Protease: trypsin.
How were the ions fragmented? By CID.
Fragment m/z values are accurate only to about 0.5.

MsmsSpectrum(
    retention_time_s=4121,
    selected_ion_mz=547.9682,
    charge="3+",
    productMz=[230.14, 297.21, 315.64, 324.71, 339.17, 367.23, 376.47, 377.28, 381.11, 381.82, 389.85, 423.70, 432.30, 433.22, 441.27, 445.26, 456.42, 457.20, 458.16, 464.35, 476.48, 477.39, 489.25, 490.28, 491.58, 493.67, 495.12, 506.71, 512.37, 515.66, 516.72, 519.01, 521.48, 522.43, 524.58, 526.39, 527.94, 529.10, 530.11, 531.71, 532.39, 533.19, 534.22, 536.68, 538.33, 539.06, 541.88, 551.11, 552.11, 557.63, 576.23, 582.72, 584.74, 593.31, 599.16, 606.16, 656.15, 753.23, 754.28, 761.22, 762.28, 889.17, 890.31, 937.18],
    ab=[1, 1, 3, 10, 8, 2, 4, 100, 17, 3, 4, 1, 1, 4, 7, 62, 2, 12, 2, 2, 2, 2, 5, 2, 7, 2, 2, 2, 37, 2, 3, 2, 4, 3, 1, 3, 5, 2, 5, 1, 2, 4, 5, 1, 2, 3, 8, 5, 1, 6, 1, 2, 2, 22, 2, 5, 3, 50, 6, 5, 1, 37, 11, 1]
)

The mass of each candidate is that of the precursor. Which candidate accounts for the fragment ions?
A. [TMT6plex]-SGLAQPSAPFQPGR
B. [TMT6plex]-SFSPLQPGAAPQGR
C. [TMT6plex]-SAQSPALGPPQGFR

B

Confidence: 99%
Peak assignments:
mz,ion
377.28,y8^2
445.26,b6^2
753.23,y8
889.17,b6
593.31,b10^2
381.11,b5^2
457.20,y4
890.31,b6+i
324.71,b4^2
541.88,precursor-H2O^3
441.27,y9^2
557.63,b9^2
754.28,y8+i
551.11,b3
761.22,b5
533.19,b3-H2O
656.15,y7
493.67,b7^2
458.16,y4+i
552.11,b3+i
762.28,b5+i